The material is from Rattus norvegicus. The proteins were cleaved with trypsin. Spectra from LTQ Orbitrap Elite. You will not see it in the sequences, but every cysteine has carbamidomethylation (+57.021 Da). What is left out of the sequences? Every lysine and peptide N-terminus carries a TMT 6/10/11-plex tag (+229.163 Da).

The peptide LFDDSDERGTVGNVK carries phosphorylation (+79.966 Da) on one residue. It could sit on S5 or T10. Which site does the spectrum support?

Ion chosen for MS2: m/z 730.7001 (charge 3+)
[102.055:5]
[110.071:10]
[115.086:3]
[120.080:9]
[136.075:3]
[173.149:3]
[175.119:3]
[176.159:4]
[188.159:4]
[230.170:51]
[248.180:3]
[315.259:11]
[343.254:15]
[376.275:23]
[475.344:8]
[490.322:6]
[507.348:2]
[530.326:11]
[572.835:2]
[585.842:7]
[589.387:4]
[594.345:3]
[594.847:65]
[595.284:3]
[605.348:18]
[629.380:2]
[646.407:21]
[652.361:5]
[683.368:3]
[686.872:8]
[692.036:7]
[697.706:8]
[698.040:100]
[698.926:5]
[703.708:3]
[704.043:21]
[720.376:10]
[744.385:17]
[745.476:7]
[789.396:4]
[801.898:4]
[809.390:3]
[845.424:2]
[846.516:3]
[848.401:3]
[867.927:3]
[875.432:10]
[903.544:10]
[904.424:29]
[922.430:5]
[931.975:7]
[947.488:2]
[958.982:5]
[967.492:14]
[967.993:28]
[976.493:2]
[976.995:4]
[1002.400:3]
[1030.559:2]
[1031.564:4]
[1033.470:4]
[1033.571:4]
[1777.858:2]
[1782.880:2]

Supporting ion data: y8++ at 530.326, y9++ at 594.847 and y7 at 903.544. Fit: S5, not T10. S5 carries the modification: LFDDS(+79.97)DERGTVGNVK.

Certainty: 99%
Fragment ions: y1 = 376.28, y2 = 475.34, y3 = 589.39, y4 = 646.41, y5 = 745.48, y6 = 846.52, y7 = 903.54, y8++ = 530.33, y9++ = 594.85, y10++ = 652.36, b1 = 343.25, b2 = 490.32, b3 = 605.35, b4 = 720.38, b6 = 1002.40, y4-NH3 = 629.38, y9-H2O++ = 585.84, y11-H3PO4++ = 686.87, y12-H3PO4++ = 744.39, y13-H3PO4++ = 801.90, y14-H3PO4++ = 875.43, b5-H3PO4 = 789.40, b6-H3PO4 = 904.42, b7-H3PO4 = 1033.47, b8-H3PO4++ = 595.28, b13-H3PO4++ = 809.39, a1 = 315.26, prec-H3PO4+++ = 698.04, Imm-E = 102.06, Imm-F = 120.08, whole tag = 230.17